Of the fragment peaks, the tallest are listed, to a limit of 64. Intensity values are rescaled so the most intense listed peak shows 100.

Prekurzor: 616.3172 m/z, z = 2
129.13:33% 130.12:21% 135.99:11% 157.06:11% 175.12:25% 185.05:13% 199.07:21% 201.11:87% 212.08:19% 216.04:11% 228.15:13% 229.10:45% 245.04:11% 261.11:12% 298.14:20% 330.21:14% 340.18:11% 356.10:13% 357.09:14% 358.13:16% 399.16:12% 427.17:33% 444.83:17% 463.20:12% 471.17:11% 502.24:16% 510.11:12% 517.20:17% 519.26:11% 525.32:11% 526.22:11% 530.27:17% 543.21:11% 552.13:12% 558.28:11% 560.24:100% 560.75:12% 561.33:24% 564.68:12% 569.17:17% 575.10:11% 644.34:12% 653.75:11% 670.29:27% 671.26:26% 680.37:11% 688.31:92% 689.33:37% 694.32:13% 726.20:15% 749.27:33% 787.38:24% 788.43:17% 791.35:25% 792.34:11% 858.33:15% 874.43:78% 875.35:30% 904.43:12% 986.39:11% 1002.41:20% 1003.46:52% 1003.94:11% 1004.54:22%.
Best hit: DLESVQGSIQR, about even; DLESVQGSLQR, about even
Annotated peaks, taking the likeliest candidate:
ion	m/z
y1-H2O	157.06
y1	175.12
a2	201.11
b2	229.10
a3	330.21
b3-H2O	340.18
b3	358.13
y3-NH3	399.16
b4-H2O	427.17
y9++	502.24
b5-H2O	526.22
y5-NH3	543.21
y5	560.24
y6-H2O	670.29
y6	688.31
y6 isotope	689.33
y7	787.38
y8	874.43
y8 isotope	875.35
y9	1003.46

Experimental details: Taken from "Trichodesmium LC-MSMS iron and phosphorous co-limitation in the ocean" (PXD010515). The sample was sourced from Trichodesmium erythraeum IMS101. Experimental condition: strain: IMS101. Proteolysis: trypsin. Instrument of acquisition: Orbitrap Fusion. Fragments were measured at unit resolution, so match them within 0.5 m/z.